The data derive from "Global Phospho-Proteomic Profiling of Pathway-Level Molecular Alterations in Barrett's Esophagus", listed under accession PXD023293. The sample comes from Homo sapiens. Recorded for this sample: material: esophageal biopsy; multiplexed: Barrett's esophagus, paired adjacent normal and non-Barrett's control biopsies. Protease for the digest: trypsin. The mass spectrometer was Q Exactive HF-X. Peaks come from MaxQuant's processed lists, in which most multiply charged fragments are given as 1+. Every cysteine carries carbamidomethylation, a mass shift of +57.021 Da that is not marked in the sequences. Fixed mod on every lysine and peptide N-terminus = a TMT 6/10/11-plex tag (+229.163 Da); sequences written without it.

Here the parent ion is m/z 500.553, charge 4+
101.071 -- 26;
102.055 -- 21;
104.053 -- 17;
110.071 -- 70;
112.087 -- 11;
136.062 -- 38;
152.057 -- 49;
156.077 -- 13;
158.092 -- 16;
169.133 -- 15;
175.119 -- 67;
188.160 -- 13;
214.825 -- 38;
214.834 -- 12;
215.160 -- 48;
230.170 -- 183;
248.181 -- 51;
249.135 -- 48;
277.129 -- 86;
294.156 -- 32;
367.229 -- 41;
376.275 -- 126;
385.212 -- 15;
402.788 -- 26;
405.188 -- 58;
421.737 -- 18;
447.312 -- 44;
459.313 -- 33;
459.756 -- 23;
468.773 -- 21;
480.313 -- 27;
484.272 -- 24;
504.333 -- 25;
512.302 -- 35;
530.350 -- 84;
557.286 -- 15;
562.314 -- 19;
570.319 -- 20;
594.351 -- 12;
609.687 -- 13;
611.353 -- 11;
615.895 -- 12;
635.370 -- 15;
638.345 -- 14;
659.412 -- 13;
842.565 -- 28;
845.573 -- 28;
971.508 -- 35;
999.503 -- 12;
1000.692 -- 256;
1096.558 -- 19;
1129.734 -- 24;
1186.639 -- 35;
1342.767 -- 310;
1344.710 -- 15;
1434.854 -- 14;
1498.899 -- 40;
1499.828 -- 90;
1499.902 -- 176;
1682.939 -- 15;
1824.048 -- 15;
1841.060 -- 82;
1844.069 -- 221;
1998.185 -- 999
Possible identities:
1. RDPGNTEPVKAK (0.99)
Elemental formula: C79[13C]12H154N21[15N]3O25; Calculated mass: 1998.1831 Da; Explained intensity: 21%; Backbone bonds with an ion: 8 of 11; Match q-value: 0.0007; Protein: Pre-rRNA-processing protein TSR1 homolog (TSR1, Q2NL82); Location: 600-611; Precursor neutral mass: 1998.183 Da; Order not fixed by the main ion series: R1-D2, P3-N5
Assignments:
| m/z | ion |
|---|---|
| 102.055 | E immonium |
| 112.087 | R-NH3 immonium |
| 230.170 | cleaved tag |
| 376.275 | y1 |
| 385.212 | b5++ |
| 402.788 | y3++ |
| 447.312 | y2 |
| 484.272 | b2-NH3 |
| 615.895 | y7++ |
| 638.345 | b4-NH3 |
| 971.508 | a7 |
| 999.503 | b7 |
| 1000.692 | y5 |
| 1096.558 | b8 |
| 1129.734 | y6 |
| 1498.899 | y10 |